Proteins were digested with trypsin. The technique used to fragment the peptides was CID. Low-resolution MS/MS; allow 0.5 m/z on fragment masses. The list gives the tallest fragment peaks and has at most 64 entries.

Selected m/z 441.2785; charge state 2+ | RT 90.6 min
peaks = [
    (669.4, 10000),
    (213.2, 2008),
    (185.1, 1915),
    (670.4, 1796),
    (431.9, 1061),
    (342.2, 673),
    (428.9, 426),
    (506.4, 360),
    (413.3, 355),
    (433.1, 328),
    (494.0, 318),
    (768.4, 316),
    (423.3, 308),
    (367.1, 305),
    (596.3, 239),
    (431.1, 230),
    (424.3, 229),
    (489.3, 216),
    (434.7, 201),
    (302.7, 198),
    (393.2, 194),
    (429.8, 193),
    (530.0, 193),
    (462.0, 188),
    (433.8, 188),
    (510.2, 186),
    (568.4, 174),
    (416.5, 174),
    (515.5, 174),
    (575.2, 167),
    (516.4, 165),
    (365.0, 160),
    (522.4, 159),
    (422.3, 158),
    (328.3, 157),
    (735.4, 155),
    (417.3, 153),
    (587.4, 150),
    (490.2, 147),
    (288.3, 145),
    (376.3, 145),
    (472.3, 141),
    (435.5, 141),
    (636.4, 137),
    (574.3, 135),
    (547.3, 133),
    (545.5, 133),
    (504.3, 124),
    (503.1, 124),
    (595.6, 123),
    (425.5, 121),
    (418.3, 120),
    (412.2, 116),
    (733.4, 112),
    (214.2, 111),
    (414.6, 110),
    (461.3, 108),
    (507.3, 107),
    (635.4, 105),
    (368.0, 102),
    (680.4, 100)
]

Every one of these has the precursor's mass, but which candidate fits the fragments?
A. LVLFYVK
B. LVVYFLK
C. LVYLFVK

Candidate C.

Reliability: confident
Peak labels: 185.1 [a(2)], 213.2 [b(2)], 431.9 [precursor-H2O^2], 506.4 [y(4)], 507.3 [y(4) isotope], 669.4 [y(5)], 670.4 [y(5) isotope], 768.4 [y(6)]